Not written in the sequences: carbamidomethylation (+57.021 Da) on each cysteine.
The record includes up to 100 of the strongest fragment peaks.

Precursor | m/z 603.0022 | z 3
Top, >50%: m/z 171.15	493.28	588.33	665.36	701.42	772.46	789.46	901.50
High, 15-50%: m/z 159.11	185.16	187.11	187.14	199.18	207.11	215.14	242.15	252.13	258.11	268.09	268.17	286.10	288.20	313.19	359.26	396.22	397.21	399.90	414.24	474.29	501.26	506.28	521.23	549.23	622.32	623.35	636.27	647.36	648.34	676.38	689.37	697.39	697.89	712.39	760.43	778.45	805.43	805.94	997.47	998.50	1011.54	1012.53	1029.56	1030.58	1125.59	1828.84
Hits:
1. QALTPPGLQEAINDLVK [confident]
Theoretical neutral mass: 1805.9887 Da | Bond coverage: 10 of 16 | Source protein: Phosphoacetylglucosamine mutase (Pgm3, G3GTC9) | Taxon: Cricetulus griseus | Stretches of unproven order: Q1-L3, P5-G7, L15-K17
Peak assignments: int. LT-28 = 187.14 | int. LT = 215.14 | int. LQ = 242.15 | int. PPG = 252.13 | int. QE = 258.11 | int. PGL = 268.17 | b3 = 313.19 | y3 = 359.26 | b4-18 = 396.22 | b4-17 = 397.21 | b4 = 414.24 | y4 = 474.29 | b5-18 = 493.28 | y9-18(2+) = 506.28 | y5 = 588.33 | int. PPGLQE = 622.32 | b7-18 = 647.36 | b7-17 = 648.34 | b7 = 665.36 | y13(2+) = 697.39 | y13(2+) M+1 = 697.89 | y6 = 701.42 | b8-18 = 760.43 | y7 = 772.46 | b8 = 778.45 | y8 = 901.50 | y9-18 = 1011.54 | y9-17 = 1012.53 | y9 = 1029.56 | y10-17 = 1125.59

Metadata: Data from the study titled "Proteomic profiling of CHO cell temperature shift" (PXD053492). The sample analysed here came from Cricetulus griseus. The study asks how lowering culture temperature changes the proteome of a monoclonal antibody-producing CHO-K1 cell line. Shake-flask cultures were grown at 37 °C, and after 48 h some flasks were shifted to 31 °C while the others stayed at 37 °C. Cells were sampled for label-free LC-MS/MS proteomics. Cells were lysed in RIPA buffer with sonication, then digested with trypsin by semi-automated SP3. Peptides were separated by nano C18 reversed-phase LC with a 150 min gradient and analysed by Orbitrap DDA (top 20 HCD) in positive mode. The sample: strain: CHO-K1 (monoclonal antibody producing); material: cells; medium: SFM-II; treatment: temperature shift to 31 °C. Proteins were cut into peptides with trypsin. Acquisition details: instrument Orbitrap Eclipse, fragmentation HCD.